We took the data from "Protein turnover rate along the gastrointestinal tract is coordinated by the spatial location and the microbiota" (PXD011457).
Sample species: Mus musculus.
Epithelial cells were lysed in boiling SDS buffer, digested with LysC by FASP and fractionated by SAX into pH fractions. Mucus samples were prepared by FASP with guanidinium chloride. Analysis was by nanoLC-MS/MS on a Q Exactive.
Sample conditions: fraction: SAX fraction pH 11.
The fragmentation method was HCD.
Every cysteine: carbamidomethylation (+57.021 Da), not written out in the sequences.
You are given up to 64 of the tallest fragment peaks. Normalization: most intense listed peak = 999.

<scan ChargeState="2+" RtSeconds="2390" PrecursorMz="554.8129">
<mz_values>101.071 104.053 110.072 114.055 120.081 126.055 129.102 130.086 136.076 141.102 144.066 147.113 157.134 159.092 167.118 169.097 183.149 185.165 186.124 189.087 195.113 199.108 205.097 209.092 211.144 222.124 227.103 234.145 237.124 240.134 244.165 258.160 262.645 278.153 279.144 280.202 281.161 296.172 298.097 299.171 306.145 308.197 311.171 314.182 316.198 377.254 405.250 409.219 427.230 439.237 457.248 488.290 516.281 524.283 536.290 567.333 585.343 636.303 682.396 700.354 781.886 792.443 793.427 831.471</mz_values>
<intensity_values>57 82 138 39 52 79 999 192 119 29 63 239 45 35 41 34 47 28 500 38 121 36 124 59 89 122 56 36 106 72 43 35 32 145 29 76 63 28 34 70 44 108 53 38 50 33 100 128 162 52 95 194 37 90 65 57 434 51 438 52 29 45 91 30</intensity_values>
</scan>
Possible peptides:
- [Acetyl]-AGKQPPPLMK, probability 99%
Molecular formula: C50H85N13O13S
Calculated monoisotopic mass: 1107.6111 Da
Precursor error: +0.2 ppm
Bond coverage: 7 of 9
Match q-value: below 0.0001
Order not shown by the fragments: G2-K3, P7-L8
Peak labels: 101.071 (immonium Q); 104.053 (immonium M); 114.055 (b1); 129.102 (y1-H2O); 130.086 (y1-NH3); 147.113 (y1); 262.645 (b5++); 278.153 (y2); 281.161 (b3-H2O); 299.171 (b3); 308.197 (internal-PPL); 311.171 (b6++); 314.182 (internal-GKQ); 405.250 (internal-PPPL); 409.219 (b4-H2O); 427.230 (b4); 439.237 (internal-PPLM); 488.290 (y4); 524.283 (b5); 536.290 (internal-PPPLM); 585.343 (y5); 682.396 (y6); 793.427 (y7-NH3); 831.471 (b8)